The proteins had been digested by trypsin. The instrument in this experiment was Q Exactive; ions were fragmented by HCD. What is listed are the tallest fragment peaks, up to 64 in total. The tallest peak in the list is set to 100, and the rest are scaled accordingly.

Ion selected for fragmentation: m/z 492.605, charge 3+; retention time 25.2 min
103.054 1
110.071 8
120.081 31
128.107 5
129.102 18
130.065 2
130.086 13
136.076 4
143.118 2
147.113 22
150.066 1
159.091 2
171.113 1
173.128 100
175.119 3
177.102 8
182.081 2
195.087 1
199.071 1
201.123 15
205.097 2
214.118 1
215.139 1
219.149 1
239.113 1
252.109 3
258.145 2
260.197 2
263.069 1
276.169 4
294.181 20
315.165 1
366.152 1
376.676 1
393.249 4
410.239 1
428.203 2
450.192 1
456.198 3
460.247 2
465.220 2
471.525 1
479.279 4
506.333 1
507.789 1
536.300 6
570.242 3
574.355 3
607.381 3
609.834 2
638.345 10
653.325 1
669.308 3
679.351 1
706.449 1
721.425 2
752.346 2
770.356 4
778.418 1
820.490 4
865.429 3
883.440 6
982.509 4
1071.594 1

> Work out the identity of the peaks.
- y1+ +K, 147.113
- y2+ +F, 294.181
- y3+ +V, 393.249
- y4+ +I, 506.333
- y5+ +T, 607.381
- y6+ +V, 706.449
- y7+ +N, 820.490
- y8++ +H, 479.279
- y9++ +G, 507.789
- y10+ +G, 1071.594
- y10++, 536.300
- y11++ +F, 609.834
- y12++ +G, 638.345
- b2+ +SL, 201.123
- b3+ +G, 258.145
- b8+, 770.356
- y1-H2O+, 129.102
- y1-NH3+, 130.086
- y2-H2O+, 276.169
- b8-H2O+, 752.346
- b8-H2O++, 376.676
- a2+, 173.128
- internal LG-CO, 143.118
- internal LG, 171.113
- internal GF-CO, 177.102
- internal GH, 195.087
- internal GF, 205.097
- internal NV, 214.118
- internal TI, 215.139
- internal HN, 252.109
- internal NVT, 315.165
- internal GGHN, 366.152
- Imm-H, 110.071
- Imm-F, 120.081

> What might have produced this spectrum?
SLGFGGHNVTIVFK [very high, 99%]

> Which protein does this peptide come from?
3-oxoacyl-[acyl-carrier-protein] synthase 2 (Cthe_0932, A3DDY7, Acetivibrio thermocellus), residues 395 to 408.